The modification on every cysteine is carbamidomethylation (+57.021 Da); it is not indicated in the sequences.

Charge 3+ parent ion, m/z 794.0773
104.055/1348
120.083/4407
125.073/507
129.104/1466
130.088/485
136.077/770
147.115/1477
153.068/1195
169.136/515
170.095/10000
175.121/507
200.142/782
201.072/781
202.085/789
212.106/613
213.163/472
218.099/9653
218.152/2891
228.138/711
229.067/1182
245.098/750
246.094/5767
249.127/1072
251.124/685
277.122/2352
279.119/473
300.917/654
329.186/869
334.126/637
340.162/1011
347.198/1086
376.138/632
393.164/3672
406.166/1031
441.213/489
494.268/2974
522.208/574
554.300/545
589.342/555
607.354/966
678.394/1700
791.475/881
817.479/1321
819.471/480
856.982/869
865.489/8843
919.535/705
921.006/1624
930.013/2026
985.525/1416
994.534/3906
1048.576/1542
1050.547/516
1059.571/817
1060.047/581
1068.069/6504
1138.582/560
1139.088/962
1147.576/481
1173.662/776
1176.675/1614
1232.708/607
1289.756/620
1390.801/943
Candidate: NMFEEPNQTIKEQIAIFEAK - 50% / NMFEEPNQTLKEQIAIFEAK - 50%
Measured neutral mass: 2379.210 Da
Ions assigned (first sequence):
a_2 218.099
y_15^2+ 865.489
y_18^2+ 1068.069
b_2 246.094
imm. F 120.083
y_17^2+ 994.534
b_3 393.164
y_4 494.268
y_2 218.152
FE internal 277.122
y_16^2+ 930.013
y_6 678.394
y_16-H2O^2+ 921.006
y_10 1176.675
y_9 1048.576
y_1 147.115
y_1-H2O 129.104
y_17-H2O^2+ 985.525
imm. M 104.055
b_2-NH3 229.067
y_3 347.198
FE-CO internal 249.127
FEE internal 406.166
y_5 607.354
y_12 1390.801
y_7 791.475
y_15-NH3^2+ 856.982
y_3-H2O 329.186
y_2-H2O 200.142
y_8 919.535
MF-CO internal 251.124
b_3-NH3 376.138
y_11 1289.756
PN internal 212.106
b_4 522.208
y_5-H2O 589.342
PNQTI internal 554.300
PNQT internal 441.213
y_1-NH3 130.088
MF internal 279.119

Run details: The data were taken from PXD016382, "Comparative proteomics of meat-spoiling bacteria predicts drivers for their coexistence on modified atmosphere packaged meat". The proteins had been digested by trypsin. Fragment spectra were generated by HCD and measured on Q Exactive HF-X.